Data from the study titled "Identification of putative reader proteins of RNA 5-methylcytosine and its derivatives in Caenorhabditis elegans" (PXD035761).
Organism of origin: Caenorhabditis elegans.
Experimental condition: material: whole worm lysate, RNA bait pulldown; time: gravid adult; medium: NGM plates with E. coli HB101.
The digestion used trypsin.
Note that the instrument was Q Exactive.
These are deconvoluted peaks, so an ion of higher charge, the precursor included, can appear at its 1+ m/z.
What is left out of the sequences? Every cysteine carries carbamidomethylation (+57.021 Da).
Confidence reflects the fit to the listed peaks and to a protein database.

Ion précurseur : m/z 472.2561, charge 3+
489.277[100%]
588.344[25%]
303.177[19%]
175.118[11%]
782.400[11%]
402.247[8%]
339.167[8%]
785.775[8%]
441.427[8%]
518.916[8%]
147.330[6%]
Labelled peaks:
y1 +R	175.118
y3 +AG	303.177
y4 +V	402.247
y5 +S	489.277
y6 +V	588.344
b3-H2O	339.167
Sequence: EQVVEEIVSVAGR (0.90)
Elemental formula: C60H103N17O22
Intensity explained: 81%
Cleavages seen: 5 of 12
From protein: Lysine--tRNA ligase (kars-1, Q22099)
Order not shown by the fragments: E1-I7, A11-G12